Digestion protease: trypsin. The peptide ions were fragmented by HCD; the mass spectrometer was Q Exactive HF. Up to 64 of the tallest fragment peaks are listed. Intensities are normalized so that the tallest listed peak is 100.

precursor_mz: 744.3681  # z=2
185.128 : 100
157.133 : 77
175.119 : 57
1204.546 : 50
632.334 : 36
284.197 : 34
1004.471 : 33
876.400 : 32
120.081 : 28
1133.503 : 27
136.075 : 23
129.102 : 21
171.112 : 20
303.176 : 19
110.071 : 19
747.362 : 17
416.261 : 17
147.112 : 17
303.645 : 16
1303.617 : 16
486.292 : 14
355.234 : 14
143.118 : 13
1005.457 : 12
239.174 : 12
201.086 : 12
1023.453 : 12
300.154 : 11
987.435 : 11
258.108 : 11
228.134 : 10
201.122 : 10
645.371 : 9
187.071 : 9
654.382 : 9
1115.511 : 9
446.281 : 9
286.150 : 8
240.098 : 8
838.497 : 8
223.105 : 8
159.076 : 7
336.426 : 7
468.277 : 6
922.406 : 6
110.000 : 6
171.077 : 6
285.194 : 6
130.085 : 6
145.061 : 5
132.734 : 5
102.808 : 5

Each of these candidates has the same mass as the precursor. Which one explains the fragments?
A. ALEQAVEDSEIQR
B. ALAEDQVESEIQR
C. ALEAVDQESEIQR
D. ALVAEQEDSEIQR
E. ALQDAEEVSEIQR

Choice D (ALVAEQEDSEIQR).

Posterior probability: 0.99
Marked peaks:
143.118,int. VA-CO
157.133,a2
171.112,int. VA
175.119,y1
185.128,b2
201.086,int. AE
240.098,int. EQ-H2O
258.108,int. EQ
284.197,b3
286.150,y2-NH3
300.154,int. VAE
303.176,y2
355.234,b4
416.261,y3
632.334,y5
747.362,y6
876.400,y7
987.435,y8-NH3
1004.471,y8
1115.511,y9-H2O
1133.503,y9
1204.546,y10
1303.617,y11